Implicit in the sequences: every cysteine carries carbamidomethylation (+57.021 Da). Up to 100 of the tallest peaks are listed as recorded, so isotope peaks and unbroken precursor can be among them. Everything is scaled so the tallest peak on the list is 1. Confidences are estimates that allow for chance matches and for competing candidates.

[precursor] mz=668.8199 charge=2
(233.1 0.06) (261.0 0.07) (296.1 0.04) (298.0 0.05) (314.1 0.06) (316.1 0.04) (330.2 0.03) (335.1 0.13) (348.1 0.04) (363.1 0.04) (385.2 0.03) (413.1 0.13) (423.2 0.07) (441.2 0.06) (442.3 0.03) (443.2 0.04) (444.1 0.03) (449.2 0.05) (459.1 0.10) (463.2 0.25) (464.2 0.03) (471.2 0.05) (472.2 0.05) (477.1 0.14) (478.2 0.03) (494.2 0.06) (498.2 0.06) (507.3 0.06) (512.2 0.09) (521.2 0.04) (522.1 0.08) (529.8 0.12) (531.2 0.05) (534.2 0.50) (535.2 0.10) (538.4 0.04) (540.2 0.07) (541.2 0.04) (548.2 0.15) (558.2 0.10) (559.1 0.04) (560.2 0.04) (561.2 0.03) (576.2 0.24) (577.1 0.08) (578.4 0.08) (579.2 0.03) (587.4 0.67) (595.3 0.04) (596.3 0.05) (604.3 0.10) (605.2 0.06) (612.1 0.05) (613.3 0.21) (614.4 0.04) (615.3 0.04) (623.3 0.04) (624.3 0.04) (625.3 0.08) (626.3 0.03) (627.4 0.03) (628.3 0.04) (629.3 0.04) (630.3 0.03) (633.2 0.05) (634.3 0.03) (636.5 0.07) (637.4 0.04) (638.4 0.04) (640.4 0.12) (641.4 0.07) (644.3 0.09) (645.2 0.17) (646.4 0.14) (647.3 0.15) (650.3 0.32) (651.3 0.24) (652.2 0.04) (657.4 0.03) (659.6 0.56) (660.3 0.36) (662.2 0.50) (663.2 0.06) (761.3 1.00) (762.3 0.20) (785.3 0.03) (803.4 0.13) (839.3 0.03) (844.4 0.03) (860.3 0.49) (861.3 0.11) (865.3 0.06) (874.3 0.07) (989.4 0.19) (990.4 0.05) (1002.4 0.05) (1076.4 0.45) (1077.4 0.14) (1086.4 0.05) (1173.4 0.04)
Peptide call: YPSEVVQAQCR
Estimated probability: 0.99
Molecular formula: C56H89N17O19S
Theoretical neutral mass: 1335.6241 Da
Explained intensity: 62%
Bond coverage: 9 of 10
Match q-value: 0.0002
Order taken from the database: C10-R11
Annotated peaks: {"233.1": "a2", "261.0": "b2", "335.1": "y2", "348.1": "b3", "449.2": "a4", "459.1": "b4-H2O", "463.2": "y3", "464.2": "y3 isotope", "477.1": "b4", "478.2": "b4 isotope", "529.8": "y9-H2O^2+", "534.2": "y4", "535.2": "y4 isotope", "548.2": "a5", "558.2": "b5-H2O", "559.1": "b5-H2O isotope", "576.2": "b5", "577.1": "b5 isotope", "587.4": "y10^2+", "645.2": "y5-NH3", "659.6": "precursor-H2O^2+", "662.2": "y5", "663.2": "y5 isotope", "761.3": "y6", "762.3": "y6 isotope", "785.3": "b7-H2O", "803.4": "b7", "860.3": "y7", "861.3": "y7 isotope", "874.3": "b8", "989.4": "y8", "990.4": "y8 isotope", "1002.4": "b9", "1076.4": "y9", "1077.4": "y9 isotope", "1173.4": "y10"}

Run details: Instrument: Orbitrap Fusion ETD, CID. The fragment scans are low resolution (about ±0.5 m/z). The sample consists of synthetic peptides.